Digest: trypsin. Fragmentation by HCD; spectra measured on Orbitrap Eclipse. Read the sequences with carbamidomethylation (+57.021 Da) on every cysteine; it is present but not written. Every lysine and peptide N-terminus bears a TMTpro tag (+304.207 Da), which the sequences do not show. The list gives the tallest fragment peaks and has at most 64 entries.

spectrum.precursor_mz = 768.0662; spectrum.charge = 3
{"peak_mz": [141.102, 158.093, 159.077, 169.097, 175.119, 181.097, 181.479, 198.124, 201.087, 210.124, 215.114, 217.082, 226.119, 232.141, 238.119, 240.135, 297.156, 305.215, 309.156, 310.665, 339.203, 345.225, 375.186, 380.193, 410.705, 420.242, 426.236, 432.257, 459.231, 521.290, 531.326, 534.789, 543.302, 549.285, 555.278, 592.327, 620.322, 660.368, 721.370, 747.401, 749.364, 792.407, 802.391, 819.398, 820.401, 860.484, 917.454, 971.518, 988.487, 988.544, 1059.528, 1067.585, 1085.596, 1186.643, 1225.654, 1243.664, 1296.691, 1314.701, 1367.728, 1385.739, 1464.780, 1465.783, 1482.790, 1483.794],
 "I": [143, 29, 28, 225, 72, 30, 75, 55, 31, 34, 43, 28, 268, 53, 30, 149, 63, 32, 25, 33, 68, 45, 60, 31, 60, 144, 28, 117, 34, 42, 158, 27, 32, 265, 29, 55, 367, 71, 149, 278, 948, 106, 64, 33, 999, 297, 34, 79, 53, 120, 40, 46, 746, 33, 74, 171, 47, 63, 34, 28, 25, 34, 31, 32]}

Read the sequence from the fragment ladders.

The precursor ion at m/z 768.0662 carries charge 3+, so its neutral mass is 2301.177 Da.

From the C-terminus, the y series, with water plus one proton (19.018) as its origin:
y1 175.119: +156.101 = R
y2 232.141: +57.022 = G
y3 345.225: +113.084 = L/I
y4 432.257: +87.032 = S
y5 531.326: +99.069 = V
y6 660.368: +129.042 = E
y7 747.401: +87.033 = S
y8 860.484: +113.083 = L/I
y9 988.544: +128.060 = Q
y10 1085.596: +97.052 = P
y11 1186.643: +101.047 = T
y12 1243.664: +57.021 = G
y13 1314.701: +71.037 = A
y14 1385.739: +71.038 = A
y15 1482.790: +97.051 = P
Gap from the last y ion to MH+: 819.39 = a gap of unknown composition

b series, reading in from the N-terminus, initial value a proton (1.007):
b1 420.242: +419.235 = D with the terminal +304.21
b2 549.285: +129.043 = E
b3 620.322: +71.037 = A
b4 749.364: +129.042 = E
b5 820.401: +71.037 = A
b6 917.454: +97.053 = P
b7 988.487: +71.033 = A
b8 1059.528: +71.041 = A

The matched sequence, DEAEAPAAGTPQLSEVSLGR, has a theoretical mass of 2301.177 Da. The mass differences alone cannot distinguish L from I.

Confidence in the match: very high, 99%
Ions assigned: AP-CO internal 141.102; y1-NH3 158.093; GT internal 159.077; AP internal 169.097; y1 175.119; PQ-CO internal 198.124; EA internal 201.087; y2-NH3 215.114; SE internal 217.082; PQ internal 226.119; y2 232.141; APA internal 240.135; PAAG internal 297.156; cleaved tag 305.215; PQL internal 339.203; y3 345.225; b1 420.242; PQLS internal 426.236; y4 432.257; a2 521.290; y5 531.326; y10-NH3^2 534.789; y10^2 543.302; b2 549.285; PQLSE internal 555.278; a3 592.327; b3 620.322; y6 660.368; a4 721.370; y7 747.401; b4 749.364; a5 792.407; b5-H2O 802.391; b5 820.401; y8 860.484; b6 917.454; y9-NH3 971.518; b7 988.487; y9 988.544; b8 1059.528; y10-H2O 1067.585; y10 1085.596; y11 1186.643; y12-H2O 1225.654; y12 1243.664; y13-H2O 1296.691; y13 1314.701; y14-H2O 1367.728; y14 1385.739; y15-H2O 1464.780; y15-H2O isotope 1465.783; y15 1482.790; y15 isotope 1483.794